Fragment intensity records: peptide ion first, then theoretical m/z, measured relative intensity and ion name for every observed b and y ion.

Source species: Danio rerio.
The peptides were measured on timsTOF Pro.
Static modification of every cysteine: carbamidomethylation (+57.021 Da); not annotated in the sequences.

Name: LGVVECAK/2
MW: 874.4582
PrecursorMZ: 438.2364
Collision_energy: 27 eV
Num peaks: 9
218.150 14 y(2)
270.181 15 b(3)
369.250 17 b(4)
378.181 82 y(3)
498.292 3 b(5)
507.223 70 y(4)
606.292 100 y(5)
705.360 25 y(6)
762.381 59 y(7)

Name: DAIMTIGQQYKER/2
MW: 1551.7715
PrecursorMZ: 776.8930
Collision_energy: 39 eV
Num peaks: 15
300.155 100 b(3)
304.162 19 y(2)
431.196 17 b(4)
432.257 22 y(3)
532.244 27 b(5)
595.320 3 y(4)
645.328 15 b(6)
702.349 10 b(7)
723.378 10 y(5)
851.437 13 y(6)
908.458 18 y(7)
1021.543 4 y(8)
1121.530 15 b(10)
1122.590 9 y(9)
1253.631 8 y(10)

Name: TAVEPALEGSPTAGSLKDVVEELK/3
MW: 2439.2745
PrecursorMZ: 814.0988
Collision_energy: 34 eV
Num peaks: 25
272.160 100 b(3)
401.203 65 b(4)
498.256 28 b(5)
518.282 47 y(4)
569.293 19 b(6)
608.843 41 y(11)++
617.350 18 y(5)
682.377 34 b(7)
716.419 22 y(6)
743.412 65 y(14)++
811.420 31 b(8)
815.438 61 y(16)++
831.446 46 y(7)
868.441 15 b(9)
879.960 59 y(17)++
936.502 48 y(18)++
955.473 21 b(10)
972.020 45 y(19)++
1020.547 58 y(20)++
1085.068 29 y(21)++
1091.050 16 b(22)++
1134.602 19 y(22)++
1159.657 7 y(10)
1216.678 7 y(11)
1485.816 17 y(14)

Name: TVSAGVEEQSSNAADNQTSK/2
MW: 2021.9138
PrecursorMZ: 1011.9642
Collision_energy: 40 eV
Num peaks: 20
335.193 17 y(3)
359.193 21 b(4)
416.214 83 b(5)
463.251 62 y(4)
515.282 44 b(6)
577.294 25 y(5)
644.325 40 b(7)
692.321 17 y(6)
763.358 62 y(7)
773.368 35 b(8)
834.395 19 y(8)
901.426 83 b(9)
948.438 21 y(9)
988.458 21 b(10)
1035.470 100 y(10)
1075.490 23 b(11)
1122.502 38 y(11)
1189.533 17 b(12)
1508.646 37 y(14)
1664.736 35 y(16)

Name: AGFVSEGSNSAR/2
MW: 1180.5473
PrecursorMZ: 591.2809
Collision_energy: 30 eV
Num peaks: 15
246.156 13 y(2)
276.134 39 b(3)
333.188 19 y(3)
375.203 44 b(4)
447.231 25 y(4)
462.235 16 b(5)
534.263 33 y(5)
591.277 45 b(6)
591.284 100 y(6)
648.299 20 b(7)
720.327 41 y(7)
807.359 71 y(8)
906.428 8 y(9)
1053.496 6 y(10)
1110.517 35 y(11)

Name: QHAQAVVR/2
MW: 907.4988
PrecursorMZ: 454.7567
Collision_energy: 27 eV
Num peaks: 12
266.125 21 b(2)
274.187 21 y(2)
337.162 61 b(3)
373.256 32 y(3)
444.293 33 y(4)
465.220 12 b(4)
536.258 14 b(5)
572.352 68 y(5)
635.326 4 b(6)
643.389 100 y(6)
734.394 4 b(7)
780.448 5 y(7)

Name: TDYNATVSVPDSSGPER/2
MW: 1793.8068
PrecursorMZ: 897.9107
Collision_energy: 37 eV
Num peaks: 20
217.082 7 b(2)
380.145 23 b(3)
401.214 33 y(3)
458.236 24 y(4)
494.188 17 b(4)
545.268 13 y(5)
565.225 45 b(5)
632.300 36 y(6)
666.273 37 b(6)
747.327 51 y(7)
765.341 23 b(7)
844.380 100 y(8)
852.373 12 b(8)
943.448 28 y(9)
951.442 7 b(9)
1030.480 31 y(10)
1048.495 33 b(10)
1129.548 12 y(11)
1230.596 31 y(12)
1301.633 15 y(13)

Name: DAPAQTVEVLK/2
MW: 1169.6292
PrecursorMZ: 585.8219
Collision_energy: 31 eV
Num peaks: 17
260.197 14 y(2)
284.124 9 b(3)
355.161 6 b(4)
359.265 24 y(3)
483.220 4 b(5)
488.308 23 y(4)
584.267 3 b(6)
587.376 25 y(5)
683.336 2 b(7)
688.424 85 y(6)
812.378 2 b(8)
816.483 100 y(7)
887.520 65 y(8)
911.447 2 b(9)
984.572 13 y(9)
1024.531 4 b(10)
1055.609 2 y(10)

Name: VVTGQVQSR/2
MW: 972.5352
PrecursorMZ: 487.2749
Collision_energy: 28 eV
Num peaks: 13
199.144 1 b(2)
262.151 4 y(2)
300.192 2 b(3)
357.213 1 b(4)
390.210 4 y(3)
485.272 3 b(5)
489.278 6 y(4)
584.340 1 b(6)
617.337 12 y(5)
674.358 6 y(6)
775.406 100 y(7)
799.431 2 b(8)
874.474 9 y(8)

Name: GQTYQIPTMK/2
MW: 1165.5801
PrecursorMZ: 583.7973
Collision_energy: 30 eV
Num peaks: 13
278.153 9 y(2)
287.135 8 b(3)
379.201 10 y(3)
450.198 9 b(4)
476.254 100 y(4)
578.257 5 b(5)
589.338 18 y(5)
691.341 8 b(6)
717.396 13 y(6)
788.394 4 b(7)
880.460 8 y(7)
889.441 3 b(8)
981.507 15 y(8)